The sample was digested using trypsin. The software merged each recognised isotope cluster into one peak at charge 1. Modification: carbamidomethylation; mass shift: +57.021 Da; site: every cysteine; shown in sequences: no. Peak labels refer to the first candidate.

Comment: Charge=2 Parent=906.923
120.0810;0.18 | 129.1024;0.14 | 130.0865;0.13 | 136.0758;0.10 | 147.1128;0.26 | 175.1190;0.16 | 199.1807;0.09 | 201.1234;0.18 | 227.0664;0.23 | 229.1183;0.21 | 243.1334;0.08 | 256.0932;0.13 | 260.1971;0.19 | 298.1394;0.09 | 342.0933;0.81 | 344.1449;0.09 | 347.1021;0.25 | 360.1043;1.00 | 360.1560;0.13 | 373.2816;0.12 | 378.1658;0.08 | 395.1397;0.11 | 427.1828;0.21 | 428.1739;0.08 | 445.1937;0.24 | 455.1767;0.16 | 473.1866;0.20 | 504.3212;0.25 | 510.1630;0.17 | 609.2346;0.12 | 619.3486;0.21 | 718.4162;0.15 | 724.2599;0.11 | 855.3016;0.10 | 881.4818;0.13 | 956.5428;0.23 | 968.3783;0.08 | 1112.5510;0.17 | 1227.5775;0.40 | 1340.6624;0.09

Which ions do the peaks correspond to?
- 147.1128: y1 +K
- 260.1971: y2 +L
- 373.2816: y3 +L
- 504.3212: y4 +M
- 619.3486: y5 +D
- 718.4162: y6 +V
- 881.4818: y7 +Y
- 1112.5510: y9 +CA
- 1227.5775: y10 +D
- 1340.6624: y11 +I
- 360.1043: b3 +EDD
- 473.1866: b4 +L
- 129.1024: y1-H2O
- 130.0865: y1-NH3
- 227.0664: b2-H2O
- 342.0933: b3-H2O
- 455.1767: b4-H2O
- 445.1937: a4
- 201.1234: internal DL-CO
- 229.1183: internal DL
- 344.1449: internal DDL
- 347.1021: internal DCA
- 378.1658: internal YVD
- 395.1397: internal CAY
- 510.1630: internal DCAY
- 136.0758: immonium Y

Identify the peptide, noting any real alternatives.
EDDLIDCAYVDMLLK
Reliability: very high, 99%

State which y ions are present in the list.
y1, y2, y3, y4, y5, y6, y7, y9, y10 and y11.

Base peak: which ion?
At m/z 360.1043: b3, corresponding to the first 3 residues (EDD), charge 1+.